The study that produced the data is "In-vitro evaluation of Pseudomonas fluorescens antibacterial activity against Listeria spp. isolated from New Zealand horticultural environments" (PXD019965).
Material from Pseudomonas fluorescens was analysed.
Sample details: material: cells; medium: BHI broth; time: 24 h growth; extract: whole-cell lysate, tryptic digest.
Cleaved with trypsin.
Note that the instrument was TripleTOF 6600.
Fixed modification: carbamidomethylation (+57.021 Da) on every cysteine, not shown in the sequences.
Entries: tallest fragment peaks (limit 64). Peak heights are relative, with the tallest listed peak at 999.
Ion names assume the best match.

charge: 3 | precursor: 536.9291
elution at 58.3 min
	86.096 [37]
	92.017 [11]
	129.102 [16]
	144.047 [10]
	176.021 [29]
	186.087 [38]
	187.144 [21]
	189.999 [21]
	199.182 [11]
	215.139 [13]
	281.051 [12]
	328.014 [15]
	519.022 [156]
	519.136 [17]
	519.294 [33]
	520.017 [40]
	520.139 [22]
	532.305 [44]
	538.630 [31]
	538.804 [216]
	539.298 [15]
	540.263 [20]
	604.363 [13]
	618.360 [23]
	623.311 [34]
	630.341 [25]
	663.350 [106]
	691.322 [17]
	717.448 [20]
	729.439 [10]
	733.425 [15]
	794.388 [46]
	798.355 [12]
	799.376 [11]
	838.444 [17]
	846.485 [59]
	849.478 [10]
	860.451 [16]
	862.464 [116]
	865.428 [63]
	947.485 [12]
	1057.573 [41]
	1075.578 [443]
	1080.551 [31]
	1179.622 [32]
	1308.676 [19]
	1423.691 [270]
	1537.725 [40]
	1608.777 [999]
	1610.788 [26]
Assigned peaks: y5 532.305 | y6 663.350 | y7 794.388 | y8 865.428 | y10 1080.551 | y11 1179.622 | y12 1308.676 | y13 1423.691 | y14 1537.725 | b2 186.087 | y1-H2O 129.102 | b8-NH3 798.355 | parent 1608.777 | imm L/I 86.096
Peptide call: ANDEVSKAMMANLSK - 99%
Modified residues: none
Molecular formula: C65H113N19O24S2
Theoretical neutral mass: 1607.7647 Da
Mass error: +0.5 ppm
Source protein: DNA-directed RNA polymerase subunit beta' (rpoC, Q3K5Y2)
Location: 689-703
Organism: Pseudomonas fluorescens